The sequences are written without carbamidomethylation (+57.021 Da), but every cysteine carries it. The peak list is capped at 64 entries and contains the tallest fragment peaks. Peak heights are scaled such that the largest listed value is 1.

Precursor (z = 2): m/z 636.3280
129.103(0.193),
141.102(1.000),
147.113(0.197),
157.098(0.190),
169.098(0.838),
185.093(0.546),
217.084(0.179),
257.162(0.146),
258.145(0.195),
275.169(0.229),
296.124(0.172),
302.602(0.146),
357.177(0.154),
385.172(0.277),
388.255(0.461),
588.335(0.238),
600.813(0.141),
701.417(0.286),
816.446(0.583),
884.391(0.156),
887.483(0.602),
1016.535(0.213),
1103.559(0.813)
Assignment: APSEADLAEIQK
Estimated probability: 85%
Close rivals: APSEADLAELQK, probability 15%
Modified residues: none | Molecular formula: C54H90N14O21 | Intensity explained: 94% | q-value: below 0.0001 | Measured neutral mass: 1270.641 Da
Explained peaks for the first candidate:
  147.113 y1+
  275.169 y2+
  388.255 y3+
  588.335 y5+
  701.417 y6+
  816.446 y7+
  887.483 y8+
  1016.535 y9+
  1103.559 y10+
  600.813 y11++
  169.098 b2+
  385.172 b4+
  884.391 b9+
  129.103 y1-H2O+
  257.162 y2-H2O+
  258.145 y2-NH3+
  141.102 a2+
  357.177 a4+
  157.098 PS-CO internal
  185.093 PS internal

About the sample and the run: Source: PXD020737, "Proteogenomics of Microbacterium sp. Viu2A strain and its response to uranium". The biological material was derived from Microbacterium sp. Recorded for this sample: strain: Viu2A. Proteins were cut into peptides with trypsin. Data were collected on Q Exactive HF.